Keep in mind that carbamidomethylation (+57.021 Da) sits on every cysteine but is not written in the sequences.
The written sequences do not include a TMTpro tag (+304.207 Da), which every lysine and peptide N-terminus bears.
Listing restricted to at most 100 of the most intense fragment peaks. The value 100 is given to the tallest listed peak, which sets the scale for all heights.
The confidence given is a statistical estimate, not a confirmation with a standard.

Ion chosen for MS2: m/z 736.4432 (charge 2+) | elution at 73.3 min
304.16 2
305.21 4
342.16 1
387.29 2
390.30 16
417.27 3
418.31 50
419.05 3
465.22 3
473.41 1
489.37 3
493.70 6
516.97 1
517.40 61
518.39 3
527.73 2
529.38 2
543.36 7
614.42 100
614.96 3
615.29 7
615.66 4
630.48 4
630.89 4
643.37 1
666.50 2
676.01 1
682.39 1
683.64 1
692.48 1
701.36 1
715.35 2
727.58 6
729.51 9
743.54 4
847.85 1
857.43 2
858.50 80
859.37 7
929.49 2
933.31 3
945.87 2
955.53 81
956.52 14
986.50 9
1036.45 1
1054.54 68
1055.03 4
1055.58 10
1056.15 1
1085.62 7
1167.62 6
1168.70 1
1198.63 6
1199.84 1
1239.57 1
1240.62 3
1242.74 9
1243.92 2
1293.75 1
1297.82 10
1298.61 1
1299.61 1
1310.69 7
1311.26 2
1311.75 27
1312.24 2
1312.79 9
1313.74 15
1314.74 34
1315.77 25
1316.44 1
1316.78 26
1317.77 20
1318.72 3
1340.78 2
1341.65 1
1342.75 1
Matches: {"IVPEDAGVIVR": "firm, 99%"}
Modified residues: only the fixed ones; Elemental formula: C60[13C]7H115N15[15N]2O19; Share of listed intensity explained: 65%; Backbone bonds with an ion: 9 of 10; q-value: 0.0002; Measured neutral mass: 1470.872 Da; Residues whose order the peaks leave open: D5-A6
Interpreted peaks: 387.29 (y3), 390.30 (a1), 418.31 (b1), 489.37 (a2), 517.40 (b2), 518.39 (b2 13C), 543.36 (y5), 614.42 (y6 or b3), 727.58 (precursor-H2O(2+)), 729.51 (y7), 743.54 (b4), 858.50 (y8), 859.37 (y8 13C), 929.49 (b6), 955.53 (y9), 956.52 (y9 13C), 986.50 (b7), 1054.54 (y10), 1085.62 (b8), 1198.63 (b9), 1297.82 (b10)

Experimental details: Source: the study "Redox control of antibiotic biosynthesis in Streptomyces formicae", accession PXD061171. Source species: Streptomyces formicae. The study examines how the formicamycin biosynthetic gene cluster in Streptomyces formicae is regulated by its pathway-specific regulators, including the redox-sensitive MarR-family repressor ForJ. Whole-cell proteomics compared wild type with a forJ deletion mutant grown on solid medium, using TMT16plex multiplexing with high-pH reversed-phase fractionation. Experimental condition: material: whole-cell biomass; medium: SFM agar; time: 5 days growth. The proteins were cleaved with trypsin. Spectra were recorded on Orbitrap Eclipse using CID fragmentation. The fragment scans are low resolution (about ±0.5 m/z).